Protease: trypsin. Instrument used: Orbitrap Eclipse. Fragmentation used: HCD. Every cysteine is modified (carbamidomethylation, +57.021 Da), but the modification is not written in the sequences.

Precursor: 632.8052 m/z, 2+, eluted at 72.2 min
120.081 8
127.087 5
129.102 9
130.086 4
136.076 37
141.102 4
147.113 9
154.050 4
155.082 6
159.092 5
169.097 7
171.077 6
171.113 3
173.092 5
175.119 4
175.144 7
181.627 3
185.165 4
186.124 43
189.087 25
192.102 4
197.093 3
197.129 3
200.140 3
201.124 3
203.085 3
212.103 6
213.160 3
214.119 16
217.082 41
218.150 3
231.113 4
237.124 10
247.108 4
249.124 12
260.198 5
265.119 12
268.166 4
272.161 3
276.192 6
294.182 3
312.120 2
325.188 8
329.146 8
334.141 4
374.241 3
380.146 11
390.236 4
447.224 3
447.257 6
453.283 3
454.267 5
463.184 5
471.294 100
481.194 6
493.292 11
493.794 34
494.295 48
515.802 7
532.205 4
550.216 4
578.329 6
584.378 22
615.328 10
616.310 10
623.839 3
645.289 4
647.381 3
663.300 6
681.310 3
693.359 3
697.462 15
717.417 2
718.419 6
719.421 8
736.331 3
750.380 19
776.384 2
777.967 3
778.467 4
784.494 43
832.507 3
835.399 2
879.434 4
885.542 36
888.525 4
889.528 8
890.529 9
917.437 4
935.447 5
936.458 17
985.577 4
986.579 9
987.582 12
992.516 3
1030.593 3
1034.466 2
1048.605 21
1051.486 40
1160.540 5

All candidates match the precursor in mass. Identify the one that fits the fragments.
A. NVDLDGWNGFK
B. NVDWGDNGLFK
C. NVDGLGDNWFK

B; NVDWGDNGLFK. Count the b and y ions that match: 6 for A, 9 for B and 7 for C.

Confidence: 99%
Interpreted peaks: 147.113 y1 | 294.182 y2 | 578.329 y5 | 693.359 y6 | 750.380 y7 | 936.458 y8 | 1051.486 y9 | 214.119 b2 | 329.146 b3 | 129.102 y1-H2O | 130.086 y1-NH3 | 390.236 y3-NH3 | 447.257 y4-NH3 | 1034.466 y9-NH3 | 197.093 b2-NH3 | 312.120 b3-NH3 | 186.124 a2 | 120.081 immonium F | 159.092 immonium W